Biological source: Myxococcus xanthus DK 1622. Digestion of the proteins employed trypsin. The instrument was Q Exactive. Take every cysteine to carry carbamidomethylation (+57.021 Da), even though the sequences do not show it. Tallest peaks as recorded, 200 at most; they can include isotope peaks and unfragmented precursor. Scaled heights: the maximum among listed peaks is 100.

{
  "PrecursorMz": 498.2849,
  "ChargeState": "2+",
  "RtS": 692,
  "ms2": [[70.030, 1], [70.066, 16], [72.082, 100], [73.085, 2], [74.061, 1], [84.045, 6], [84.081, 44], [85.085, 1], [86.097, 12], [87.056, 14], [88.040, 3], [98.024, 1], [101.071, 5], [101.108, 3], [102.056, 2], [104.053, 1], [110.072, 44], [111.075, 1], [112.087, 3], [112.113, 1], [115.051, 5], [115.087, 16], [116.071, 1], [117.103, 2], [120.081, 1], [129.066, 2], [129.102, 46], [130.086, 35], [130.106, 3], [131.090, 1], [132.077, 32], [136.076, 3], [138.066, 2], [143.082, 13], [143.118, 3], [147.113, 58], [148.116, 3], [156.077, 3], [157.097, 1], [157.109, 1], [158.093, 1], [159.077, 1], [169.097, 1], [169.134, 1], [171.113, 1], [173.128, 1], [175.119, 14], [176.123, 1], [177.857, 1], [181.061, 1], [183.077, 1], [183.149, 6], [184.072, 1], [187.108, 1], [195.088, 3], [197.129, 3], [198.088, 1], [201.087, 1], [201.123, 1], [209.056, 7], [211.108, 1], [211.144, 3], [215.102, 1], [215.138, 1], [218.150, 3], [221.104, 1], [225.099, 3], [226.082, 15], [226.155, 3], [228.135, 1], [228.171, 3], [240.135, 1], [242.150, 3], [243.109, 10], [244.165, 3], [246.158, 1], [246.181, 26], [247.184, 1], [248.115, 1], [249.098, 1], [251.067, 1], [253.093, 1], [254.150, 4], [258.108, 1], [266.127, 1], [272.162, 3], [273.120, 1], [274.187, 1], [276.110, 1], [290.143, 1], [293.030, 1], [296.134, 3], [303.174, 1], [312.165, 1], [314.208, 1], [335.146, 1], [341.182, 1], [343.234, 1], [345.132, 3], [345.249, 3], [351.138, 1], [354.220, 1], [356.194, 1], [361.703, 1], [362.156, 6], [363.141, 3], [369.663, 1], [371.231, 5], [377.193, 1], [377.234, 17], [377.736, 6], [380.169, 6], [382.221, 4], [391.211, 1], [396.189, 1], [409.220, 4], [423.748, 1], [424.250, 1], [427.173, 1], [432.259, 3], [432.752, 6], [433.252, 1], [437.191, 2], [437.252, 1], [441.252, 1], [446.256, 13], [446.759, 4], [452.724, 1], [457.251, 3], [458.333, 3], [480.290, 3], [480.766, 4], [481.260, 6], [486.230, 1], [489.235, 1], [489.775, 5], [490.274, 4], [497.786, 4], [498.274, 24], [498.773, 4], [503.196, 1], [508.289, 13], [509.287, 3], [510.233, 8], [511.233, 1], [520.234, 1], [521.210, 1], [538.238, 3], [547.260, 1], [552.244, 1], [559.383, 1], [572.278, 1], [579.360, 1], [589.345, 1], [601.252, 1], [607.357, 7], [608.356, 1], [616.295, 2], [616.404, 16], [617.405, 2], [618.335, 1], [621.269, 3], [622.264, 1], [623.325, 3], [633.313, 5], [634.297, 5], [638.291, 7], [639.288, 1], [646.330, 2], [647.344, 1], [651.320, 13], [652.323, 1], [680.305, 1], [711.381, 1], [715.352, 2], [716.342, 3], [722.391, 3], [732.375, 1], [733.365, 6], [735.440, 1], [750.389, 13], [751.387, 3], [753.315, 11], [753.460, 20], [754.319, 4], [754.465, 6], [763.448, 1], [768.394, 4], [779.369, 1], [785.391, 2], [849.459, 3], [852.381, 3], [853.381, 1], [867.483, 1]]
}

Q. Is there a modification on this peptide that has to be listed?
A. No, there is none to report.

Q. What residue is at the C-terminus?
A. K, lysine.

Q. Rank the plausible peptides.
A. NQHGTLVVK [0.99]

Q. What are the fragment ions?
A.
ion	m/z
imm. V	72.082
imm. V M+1	73.085
imm. T	74.061
imm. Q-NH3	84.045
imm. K-NH3	84.081
imm. K-NH3 M+1	85.085
imm. L/I	86.097
a1	87.056
imm. Q	101.071
imm. K	101.108
imm. H	110.072
imm. H M+1	111.075
y1-H2O	129.102
y1-NH3	130.086
y1-H2O M+1	130.106
y1-NH3 M+1	131.090
y1	147.113
y1 M+1	148.116
int(GT)	159.077
int(HG)	195.088
int(TL-H2O)	197.129
int(TL)	215.138
b2-H2O	225.099
b2-NH3	226.082
y2-H2O	228.171
b2	243.109
y2	246.181
y2 M+1	247.184
int(GTL-H2O)	254.150
int(QH)	266.127
int(GTL)	272.162
int(HGT)	296.134
int(TLV)	314.208
y3	345.249
b3-H2O	362.156
b3-NH3	363.141
int(GTLV)	371.231
y7 2+	377.234
y7 2+ M+1	377.736
b3	380.169
int(HGTL)	409.220
y8-H2O 2+	432.259
y8-NH3 2+	432.752
y8-NH3 2+ M+1	433.252
b4	437.191
y4	458.333
p-NH3 2+	489.775
p-NH3 2+ M+1	490.274
b5-NH3	521.210
b5	538.238
y5	559.383
y6	616.404
y6 M+1	617.405
a6	623.325
b6-H2O	633.313
b6-NH3	634.297
b6	651.320
b6 M+1	652.323
a7	722.391
b7-H2O	732.375
b7-NH3	733.365
b7	750.389
b7 M+1	751.387
y7	753.460
y7 M+1	754.465
b8	849.459
Probably mixed in: AAVDQGYDR, 2+, precursor 497.73. Ions: b2 143.082, y1 175.119, b3 242.150, y4 510.233, y5 638.291, y6 753.315, y7 852.381